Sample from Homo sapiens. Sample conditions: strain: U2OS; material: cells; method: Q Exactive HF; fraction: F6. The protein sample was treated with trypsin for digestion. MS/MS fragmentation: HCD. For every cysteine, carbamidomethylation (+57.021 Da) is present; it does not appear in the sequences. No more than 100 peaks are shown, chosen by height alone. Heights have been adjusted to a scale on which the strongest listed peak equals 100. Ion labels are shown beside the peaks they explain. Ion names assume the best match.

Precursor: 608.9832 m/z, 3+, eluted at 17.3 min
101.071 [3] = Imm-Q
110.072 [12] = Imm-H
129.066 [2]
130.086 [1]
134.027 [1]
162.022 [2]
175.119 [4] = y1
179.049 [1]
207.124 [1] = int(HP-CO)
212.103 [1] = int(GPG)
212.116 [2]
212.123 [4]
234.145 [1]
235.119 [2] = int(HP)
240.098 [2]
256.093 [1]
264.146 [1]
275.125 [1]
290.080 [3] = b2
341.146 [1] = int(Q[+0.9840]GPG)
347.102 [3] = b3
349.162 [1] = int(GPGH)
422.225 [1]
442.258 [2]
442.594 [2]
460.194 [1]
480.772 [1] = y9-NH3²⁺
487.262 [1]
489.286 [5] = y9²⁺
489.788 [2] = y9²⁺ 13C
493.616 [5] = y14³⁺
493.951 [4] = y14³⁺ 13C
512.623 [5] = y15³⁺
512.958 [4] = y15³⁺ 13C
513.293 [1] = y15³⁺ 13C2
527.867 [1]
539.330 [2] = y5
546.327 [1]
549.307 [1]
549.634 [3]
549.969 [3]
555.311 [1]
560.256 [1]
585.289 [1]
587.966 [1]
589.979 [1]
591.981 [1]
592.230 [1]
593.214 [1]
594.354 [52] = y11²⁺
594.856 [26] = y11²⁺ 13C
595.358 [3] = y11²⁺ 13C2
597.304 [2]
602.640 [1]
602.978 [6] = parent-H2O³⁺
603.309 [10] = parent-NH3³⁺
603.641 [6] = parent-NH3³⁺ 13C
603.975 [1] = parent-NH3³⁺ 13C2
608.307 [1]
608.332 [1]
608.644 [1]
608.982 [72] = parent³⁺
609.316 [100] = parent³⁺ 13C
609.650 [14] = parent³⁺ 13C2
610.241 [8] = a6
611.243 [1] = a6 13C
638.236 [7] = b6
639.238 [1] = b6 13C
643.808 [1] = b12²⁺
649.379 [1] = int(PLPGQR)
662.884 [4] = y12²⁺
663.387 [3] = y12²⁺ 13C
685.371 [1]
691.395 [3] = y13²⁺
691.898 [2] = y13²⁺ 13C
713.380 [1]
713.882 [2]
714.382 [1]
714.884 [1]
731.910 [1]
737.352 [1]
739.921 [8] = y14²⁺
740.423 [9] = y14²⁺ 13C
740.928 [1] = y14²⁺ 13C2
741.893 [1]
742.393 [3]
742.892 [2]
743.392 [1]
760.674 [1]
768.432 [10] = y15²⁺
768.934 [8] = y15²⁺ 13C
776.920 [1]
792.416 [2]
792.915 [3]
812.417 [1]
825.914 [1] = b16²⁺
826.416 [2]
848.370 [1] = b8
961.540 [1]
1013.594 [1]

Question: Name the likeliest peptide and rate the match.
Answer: {"CQ[+0.9840]GPGHPLPGQRPAPVR": "99%"}